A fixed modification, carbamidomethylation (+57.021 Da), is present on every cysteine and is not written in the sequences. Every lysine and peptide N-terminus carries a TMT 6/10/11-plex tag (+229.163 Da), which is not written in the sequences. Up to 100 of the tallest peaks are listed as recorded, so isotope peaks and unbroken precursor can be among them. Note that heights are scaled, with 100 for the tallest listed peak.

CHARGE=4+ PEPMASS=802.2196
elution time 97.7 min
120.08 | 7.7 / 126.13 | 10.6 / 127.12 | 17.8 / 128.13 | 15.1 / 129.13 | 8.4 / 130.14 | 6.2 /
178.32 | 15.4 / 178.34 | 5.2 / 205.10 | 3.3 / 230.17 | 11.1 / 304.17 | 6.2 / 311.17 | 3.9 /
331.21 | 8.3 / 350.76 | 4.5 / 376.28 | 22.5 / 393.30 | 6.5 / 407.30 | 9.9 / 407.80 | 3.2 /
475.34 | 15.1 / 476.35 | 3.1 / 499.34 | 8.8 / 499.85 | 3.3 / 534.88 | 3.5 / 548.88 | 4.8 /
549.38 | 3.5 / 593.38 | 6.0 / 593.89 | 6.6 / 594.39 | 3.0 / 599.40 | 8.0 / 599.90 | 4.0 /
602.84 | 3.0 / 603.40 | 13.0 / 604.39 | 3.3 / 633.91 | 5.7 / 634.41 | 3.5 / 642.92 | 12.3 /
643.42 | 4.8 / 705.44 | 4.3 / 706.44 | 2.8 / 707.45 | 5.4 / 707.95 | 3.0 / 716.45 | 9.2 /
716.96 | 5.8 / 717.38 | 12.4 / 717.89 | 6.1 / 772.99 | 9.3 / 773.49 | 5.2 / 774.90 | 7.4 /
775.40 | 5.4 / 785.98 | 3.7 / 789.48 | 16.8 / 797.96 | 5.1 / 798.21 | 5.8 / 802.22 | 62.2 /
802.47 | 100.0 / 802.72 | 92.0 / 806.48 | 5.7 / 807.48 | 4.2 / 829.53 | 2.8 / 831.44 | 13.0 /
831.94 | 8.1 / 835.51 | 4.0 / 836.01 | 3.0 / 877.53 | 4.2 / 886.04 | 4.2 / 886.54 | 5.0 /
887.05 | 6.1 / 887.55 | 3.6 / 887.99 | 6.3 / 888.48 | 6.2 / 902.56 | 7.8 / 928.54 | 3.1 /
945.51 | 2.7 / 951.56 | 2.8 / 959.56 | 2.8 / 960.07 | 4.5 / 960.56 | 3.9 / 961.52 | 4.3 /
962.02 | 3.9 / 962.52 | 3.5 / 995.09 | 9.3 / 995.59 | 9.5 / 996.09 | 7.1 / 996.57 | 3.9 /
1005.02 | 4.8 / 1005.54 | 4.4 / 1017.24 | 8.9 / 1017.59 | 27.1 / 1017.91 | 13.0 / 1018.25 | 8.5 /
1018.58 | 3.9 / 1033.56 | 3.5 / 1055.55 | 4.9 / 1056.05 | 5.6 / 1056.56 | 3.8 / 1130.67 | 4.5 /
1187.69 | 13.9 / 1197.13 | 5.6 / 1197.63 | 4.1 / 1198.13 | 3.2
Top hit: IKLPSVTSFILDTEAVAWDREK
Confidence: 0.99
Alternative assignments: n/a
Mods: only the fixed ones | Molecular formula: C139[13C]12H244N31[15N]3O41 | Calculated monoisotopic mass: 3204.8367 Da | Precursor mass error: +3.9 ppm | Share of listed intensity explained: 67% | Backbone bonds with an ion: 13 of 21 | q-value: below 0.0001 | Protein's organism: Homo sapiens | Stretches of unproven order: I1-K2, P4-S5, T13-V16, A17-D19, R20-E21
Annotated peaks:
- y1, 376.28
- y3++, 331.21
- y6, 1033.56
- y10++, 717.38
- y11++, 774.90
- y12++, 831.44
- y13++, 887.99
- y14++, 961.52
- y15++, 1005.02
- y16++, 1055.55
- y19++, 1197.13
- b2++, 350.76
- b3++, 407.30
- b5++, 499.34
- b6++, 548.88
- b7++, 599.40
- b8++, 642.92
- b9++, 716.45
- b10++, 772.99
- b11++, 829.53
- b12++, 887.05
- y5-NH3, 945.51
- b8-H2O++, 633.91
- b8-NH3++, 634.41
- b9-H2O++, 707.45
- parent-NH3++++, 797.96
- parent++++, 802.22
- imm(F), 120.08
- cleaved tag, 230.17
- reporter, 126.13
- reporter, 127.12
- reporter, 128.13
- reporter, 129.13
- reporter, 130.14
- b3++ isotope, 407.80
- b5++ isotope, 499.85
- b6++ isotope, 549.38
- b7++ isotope, 599.90
- b8++ isotope, 643.42
- b9-H2O++ isotope, 707.95
- b9++ isotope, 716.96
- y10++ isotope, 717.89
- b10++ isotope, 773.49
- y11++ isotope, 775.40
- parent-NH3++++ isotope, 798.21
- parent++++ isotope, 802.47
- parent++++ 2nd isotope, 802.72
- y12++ isotope, 831.94
- b12++ isotope, 887.55
- y14++ isotope, 962.02
- y14++ 2nd isotope, 962.52
- y16++ isotope, 1056.05
- y16++ 2nd isotope, 1056.56
- y19++ isotope, 1197.63
- y19++ 2nd isotope, 1198.13

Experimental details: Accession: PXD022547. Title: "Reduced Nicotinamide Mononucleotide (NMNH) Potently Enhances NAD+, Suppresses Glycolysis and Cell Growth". organism=Homo sapiens. Sample details: material: cultured cells. Peptides were produced with trypsin as the protease. Precursors were fragmented using HCD; instrument: Orbitrap Fusion Lumos.